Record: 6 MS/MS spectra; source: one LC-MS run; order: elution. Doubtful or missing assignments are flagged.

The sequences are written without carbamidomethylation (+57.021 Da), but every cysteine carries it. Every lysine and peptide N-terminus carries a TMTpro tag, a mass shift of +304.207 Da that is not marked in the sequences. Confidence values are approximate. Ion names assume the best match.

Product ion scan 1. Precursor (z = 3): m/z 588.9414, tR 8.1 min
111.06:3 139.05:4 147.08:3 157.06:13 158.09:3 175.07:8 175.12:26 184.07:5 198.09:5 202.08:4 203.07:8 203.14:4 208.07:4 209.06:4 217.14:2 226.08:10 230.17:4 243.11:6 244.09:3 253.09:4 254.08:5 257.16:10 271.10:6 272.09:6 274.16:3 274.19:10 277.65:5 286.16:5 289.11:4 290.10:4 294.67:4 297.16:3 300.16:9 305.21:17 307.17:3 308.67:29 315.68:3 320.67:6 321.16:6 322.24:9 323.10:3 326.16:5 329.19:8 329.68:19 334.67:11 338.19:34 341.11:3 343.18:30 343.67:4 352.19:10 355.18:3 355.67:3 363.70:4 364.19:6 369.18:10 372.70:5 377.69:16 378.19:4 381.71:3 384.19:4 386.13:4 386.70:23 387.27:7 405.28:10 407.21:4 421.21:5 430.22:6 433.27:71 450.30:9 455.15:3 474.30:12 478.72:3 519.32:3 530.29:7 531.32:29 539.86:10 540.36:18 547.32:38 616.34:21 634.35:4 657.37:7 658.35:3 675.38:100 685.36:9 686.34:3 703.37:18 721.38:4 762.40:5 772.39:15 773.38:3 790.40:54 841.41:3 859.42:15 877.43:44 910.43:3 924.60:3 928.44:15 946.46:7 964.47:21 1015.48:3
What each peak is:
m/z 175.12: y1+
m/z 274.19: y2+
m/z 387.27: y3+
m/z 474.30: y4+
m/z 531.32: y5+
m/z 294.67: y6++
m/z 675.38: y7+
m/z 338.19: y7++
m/z 790.40: y8+
m/z 877.43: y9+
m/z 964.47: y10+
m/z 433.27: b1+
m/z 547.32: b2+
m/z 634.35: b3+
m/z 158.09: y1-NH3+
m/z 257.16: y2-NH3+
m/z 286.16: y6-NH3++
m/z 657.37: y7-H2O+
m/z 658.35: y7-NH3+
m/z 329.19: y7-H2O++
m/z 329.68: y7-NH3++
m/z 772.39: y8-H2O+
m/z 773.38: y8-NH3+
m/z 386.70: y8-H2O++
m/z 859.42: y9-H2O+
m/z 430.22: y9-H2O++
m/z 946.46: y10-H2O+
m/z 530.29: b2-NH3+
m/z 616.34: b3-H2O+
m/z 703.37: b4-H3PO4+
m/z 405.28: a1+
m/z 519.32: a2+
m/z 147.08: SS-CO internal
m/z 157.06: SS-H2O internal
m/z 175.07: SS internal
m/z 184.07: NS-H2O internal
m/z 202.08: NS internal
m/z 203.07: SD internal
m/z 272.09: SSD-H2O internal
m/z 289.11: SGGS internal
m/z 290.10: SSD internal
m/z 305.21: tag ion
Candidate: QNSS[Phospho]SSDSGGSIVR (confidence 55%); or QNS[Phospho]SSSDSGGSIVR (confidence 20%); or QNSSSS[Phospho]DSGGSIVR (confidence 10%); or QNSSS[Phospho]SDSGGSIVR (confidence 5%)
The site of the modification is ambiguous.

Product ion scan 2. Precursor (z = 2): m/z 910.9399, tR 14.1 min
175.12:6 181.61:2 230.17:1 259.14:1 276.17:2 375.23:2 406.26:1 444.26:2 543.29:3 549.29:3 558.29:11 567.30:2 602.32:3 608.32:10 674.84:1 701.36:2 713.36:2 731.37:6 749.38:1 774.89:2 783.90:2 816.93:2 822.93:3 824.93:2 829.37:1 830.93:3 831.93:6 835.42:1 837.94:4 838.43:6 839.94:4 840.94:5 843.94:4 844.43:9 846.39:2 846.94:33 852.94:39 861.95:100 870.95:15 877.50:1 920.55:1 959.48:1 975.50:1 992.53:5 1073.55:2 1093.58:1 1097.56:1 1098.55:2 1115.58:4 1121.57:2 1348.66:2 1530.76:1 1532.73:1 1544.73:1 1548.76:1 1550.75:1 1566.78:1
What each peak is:
m/z 175.12: y1+
m/z 276.17: y2+
m/z 375.23: y3+
m/z 406.26: b1+
m/z 608.32: b3+
m/z 877.50: b5+
m/z 992.53: b6+
m/z 1121.57: b7+
m/z 259.14: y2-NH3+
m/z 444.26: y4-H3PO4+
m/z 602.32: y6-H3PO4+
m/z 731.37: y7-H3PO4+
m/z 846.39: y8-H3PO4+
m/z 1115.58: y10-H3PO4+
m/z 558.29: y10-H3PO4++
m/z 975.50: b6-NH3+
m/z 1348.66: b10-H3PO4+
m/z 674.84: b10-H3PO4++
m/z 774.89: b12-H3PO4++
m/z 1093.58: a7+
m/z 861.95: p-H3PO4++
Candidate: TSDLRDEASS[Phospho]VTR (confidence 85%); or TSDLRDEAS[Phospho]SVTR (confidence 15%)
The site of the modification is ambiguous.

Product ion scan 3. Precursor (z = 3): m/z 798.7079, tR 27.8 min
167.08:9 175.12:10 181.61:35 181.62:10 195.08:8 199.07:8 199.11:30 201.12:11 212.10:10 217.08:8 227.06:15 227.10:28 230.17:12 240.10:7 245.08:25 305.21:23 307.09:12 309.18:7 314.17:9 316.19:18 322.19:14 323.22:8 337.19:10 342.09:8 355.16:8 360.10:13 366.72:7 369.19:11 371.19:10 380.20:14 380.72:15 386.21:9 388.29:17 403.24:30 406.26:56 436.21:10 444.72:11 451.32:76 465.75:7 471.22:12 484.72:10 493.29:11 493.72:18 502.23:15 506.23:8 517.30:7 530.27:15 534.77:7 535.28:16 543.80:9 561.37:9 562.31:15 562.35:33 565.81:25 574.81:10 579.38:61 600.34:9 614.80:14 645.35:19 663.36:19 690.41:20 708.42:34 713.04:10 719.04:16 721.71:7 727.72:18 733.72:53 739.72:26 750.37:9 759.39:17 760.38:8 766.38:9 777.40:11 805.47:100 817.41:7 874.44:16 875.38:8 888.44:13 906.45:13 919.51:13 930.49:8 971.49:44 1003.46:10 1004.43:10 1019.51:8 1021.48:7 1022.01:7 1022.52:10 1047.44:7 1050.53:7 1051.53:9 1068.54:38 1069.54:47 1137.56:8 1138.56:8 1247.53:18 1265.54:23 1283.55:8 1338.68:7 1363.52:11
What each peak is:
m/z 175.12: y1+
m/z 386.21: y3+
m/z 530.27: y5+
m/z 817.41: y8+
m/z 874.44: y9+
m/z 971.49: y10+
m/z 1068.54: y11+
m/z 534.77: y11++
m/z 369.19: y3-NH3+
m/z 1050.53: y11-H2O+
m/z 1137.56: y12-H2O+
m/z 316.19: b3-H3PO4++
m/z 380.72: b4-H3PO4++
m/z 471.22: b5-H3PO4++
m/z 614.80: b8-H3PO4++
m/z 305.21: tag ion
m/z 1051.53: y11-H2O+ iso1
m/z 1069.54: y11+ iso1
m/z 1138.56: y12-H2O+ iso1
Candidate: RTS[Phospho]ET[Phospho]SISPPGSSIGSPNR (confidence 55%); or RTS[Phospho]ETSIS[Phospho]PPGSSIGSPNR (confidence 30%); or RT[Phospho]SET[Phospho]SISPPGSSIGSPNR (confidence 5%)
The site of the modification is ambiguous.

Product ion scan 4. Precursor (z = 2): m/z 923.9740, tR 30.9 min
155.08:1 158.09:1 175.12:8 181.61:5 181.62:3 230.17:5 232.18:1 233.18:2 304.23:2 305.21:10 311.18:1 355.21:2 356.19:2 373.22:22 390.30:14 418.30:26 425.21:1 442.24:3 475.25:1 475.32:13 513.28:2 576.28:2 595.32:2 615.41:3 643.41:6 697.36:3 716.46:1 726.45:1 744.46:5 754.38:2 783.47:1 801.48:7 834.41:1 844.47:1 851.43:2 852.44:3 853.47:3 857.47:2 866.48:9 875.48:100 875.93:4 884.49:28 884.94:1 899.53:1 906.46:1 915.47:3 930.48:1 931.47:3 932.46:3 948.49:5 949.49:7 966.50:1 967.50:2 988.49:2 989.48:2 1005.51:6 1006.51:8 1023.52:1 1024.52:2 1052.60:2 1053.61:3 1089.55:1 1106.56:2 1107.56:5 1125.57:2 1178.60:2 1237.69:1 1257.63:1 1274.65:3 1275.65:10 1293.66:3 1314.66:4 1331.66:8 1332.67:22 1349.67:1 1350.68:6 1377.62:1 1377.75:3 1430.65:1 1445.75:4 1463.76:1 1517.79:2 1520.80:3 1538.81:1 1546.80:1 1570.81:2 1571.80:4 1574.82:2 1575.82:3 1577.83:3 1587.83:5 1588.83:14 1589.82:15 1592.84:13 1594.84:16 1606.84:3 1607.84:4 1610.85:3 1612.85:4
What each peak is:
m/z 175.12: y1+
m/z 373.22: y3+
m/z 418.30: b1+
m/z 475.32: b2+
m/z 643.41: b4+
m/z 744.46: b5+
m/z 801.48: b6+
m/z 1052.60: b9+
m/z 158.09: y1-NH3+
m/z 355.21: y3-H2O+
m/z 356.19: y3-NH3+
m/z 442.24: y4-H3PO4+
m/z 513.28: y5-H3PO4+
m/z 697.36: y7-H3PO4+
m/z 754.38: y8-H3PO4+
m/z 851.43: y9-H3PO4+
m/z 948.49: y10-H3PO4+
m/z 1005.51: y11-H3PO4+
m/z 1106.56: y12-H3PO4+
m/z 1274.65: y14-H3PO4+
m/z 1331.66: y15-H3PO4+
m/z 726.45: b5-H2O+
m/z 783.47: b6-H2O+
m/z 390.30: a1+
m/z 615.41: a4+
m/z 716.46: a5+
m/z 305.21: tag ion
m/z 1053.61: b9+ iso1
Candidate: LGPATGPPGPSAS[Phospho]PTR (confidence 98%)

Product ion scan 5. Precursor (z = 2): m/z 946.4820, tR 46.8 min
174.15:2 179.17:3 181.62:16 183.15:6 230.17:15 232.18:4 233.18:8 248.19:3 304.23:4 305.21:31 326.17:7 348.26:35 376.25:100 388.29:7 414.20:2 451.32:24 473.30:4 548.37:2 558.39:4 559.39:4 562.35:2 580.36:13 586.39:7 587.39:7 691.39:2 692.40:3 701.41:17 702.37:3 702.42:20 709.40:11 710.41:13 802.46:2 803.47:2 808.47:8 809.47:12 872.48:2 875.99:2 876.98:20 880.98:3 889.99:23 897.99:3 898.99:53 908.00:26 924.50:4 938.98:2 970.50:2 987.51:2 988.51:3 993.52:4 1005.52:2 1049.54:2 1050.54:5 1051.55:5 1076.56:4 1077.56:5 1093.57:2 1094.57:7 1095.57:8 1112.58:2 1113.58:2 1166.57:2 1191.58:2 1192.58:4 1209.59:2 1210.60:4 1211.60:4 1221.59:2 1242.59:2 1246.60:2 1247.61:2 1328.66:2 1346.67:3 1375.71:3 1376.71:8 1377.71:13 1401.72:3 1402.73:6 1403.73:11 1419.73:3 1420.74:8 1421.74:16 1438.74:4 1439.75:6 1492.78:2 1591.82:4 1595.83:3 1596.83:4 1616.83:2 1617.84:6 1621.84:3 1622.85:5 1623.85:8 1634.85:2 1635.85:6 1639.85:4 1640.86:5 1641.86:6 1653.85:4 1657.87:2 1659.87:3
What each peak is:
m/z 451.32: y1+
m/z 580.36: y2+
m/z 709.40: y3+
m/z 808.47: y4+
m/z 376.25: b1+
m/z 473.30: b2+
m/z 586.39: b3+
m/z 701.41: b4+
m/z 802.46: b5+
m/z 562.35: y2-H2O+
m/z 691.39: y3-H2O+
m/z 1093.57: y7-H3PO4+
m/z 348.26: a1+
m/z 558.39: a3+
m/z 326.17: PID internal
m/z 305.21: tag ion
Candidate: APIDTS[Phospho]DVEEK (confidence 95%)

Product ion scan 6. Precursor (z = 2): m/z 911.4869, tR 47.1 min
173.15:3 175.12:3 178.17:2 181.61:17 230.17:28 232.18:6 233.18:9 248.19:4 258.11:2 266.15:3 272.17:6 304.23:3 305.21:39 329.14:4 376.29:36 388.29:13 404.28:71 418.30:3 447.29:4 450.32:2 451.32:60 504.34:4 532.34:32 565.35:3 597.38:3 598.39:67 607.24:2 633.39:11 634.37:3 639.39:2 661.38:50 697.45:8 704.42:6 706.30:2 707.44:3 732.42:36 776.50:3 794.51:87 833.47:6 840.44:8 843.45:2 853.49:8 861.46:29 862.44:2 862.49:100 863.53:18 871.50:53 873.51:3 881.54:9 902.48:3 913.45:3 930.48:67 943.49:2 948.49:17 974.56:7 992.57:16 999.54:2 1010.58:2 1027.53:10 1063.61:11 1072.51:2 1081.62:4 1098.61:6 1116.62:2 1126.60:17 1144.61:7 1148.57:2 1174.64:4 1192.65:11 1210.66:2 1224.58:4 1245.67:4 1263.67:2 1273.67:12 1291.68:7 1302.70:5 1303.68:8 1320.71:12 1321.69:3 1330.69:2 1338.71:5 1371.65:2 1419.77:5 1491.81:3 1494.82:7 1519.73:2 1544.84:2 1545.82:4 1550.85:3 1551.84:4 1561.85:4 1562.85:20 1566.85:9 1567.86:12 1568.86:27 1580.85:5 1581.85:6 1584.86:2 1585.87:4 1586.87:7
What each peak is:
m/z 451.32: y1+
m/z 598.39: y2+
m/z 697.45: y3+
m/z 794.51: y4+
m/z 404.28: b1+
m/z 532.34: b2+
m/z 661.38: b3+
m/z 732.42: b4+
m/z 861.46: b5+
m/z 1224.58: b8+
m/z 1371.65: b9+
m/z 776.50: y4-H2O+
m/z 863.53: y5-H3PO4+
m/z 943.49: y5-H2O+
m/z 992.57: y6-H3PO4+
m/z 1063.61: y7-H3PO4+
m/z 1192.65: y8-H3PO4+
m/z 1320.71: y9-H3PO4+
m/z 843.45: b5-H2O+
m/z 930.48: b6-H3PO4+
m/z 1027.53: b7-H3PO4+
m/z 1126.60: b8-H3PO4+
m/z 1273.67: b9-H3PO4+
m/z 376.29: a1+
m/z 504.34: a2+
m/z 633.39: a3+
m/z 704.42: a4+
m/z 833.47: a5+
m/z 862.49: p-H3PO4++
m/z 902.48: p-H2O++
m/z 258.11: QE internal
m/z 329.14: QEA internal
m/z 305.21: tag ion
Candidate: VQEAES[Phospho]PVFK (confidence 99%)

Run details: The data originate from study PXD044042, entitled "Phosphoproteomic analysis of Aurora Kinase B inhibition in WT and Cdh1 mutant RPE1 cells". The biological material was derived from Homo sapiens. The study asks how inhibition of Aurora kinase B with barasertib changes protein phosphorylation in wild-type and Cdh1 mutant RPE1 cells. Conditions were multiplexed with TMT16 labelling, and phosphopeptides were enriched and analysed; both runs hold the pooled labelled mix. The sample: strain: RPE1; material: cells; tmt mix: wild type and Cdh1 mutant, barasertib and untreated. Digestion: trypsin. Instrument: Orbitrap Eclipse, HCD.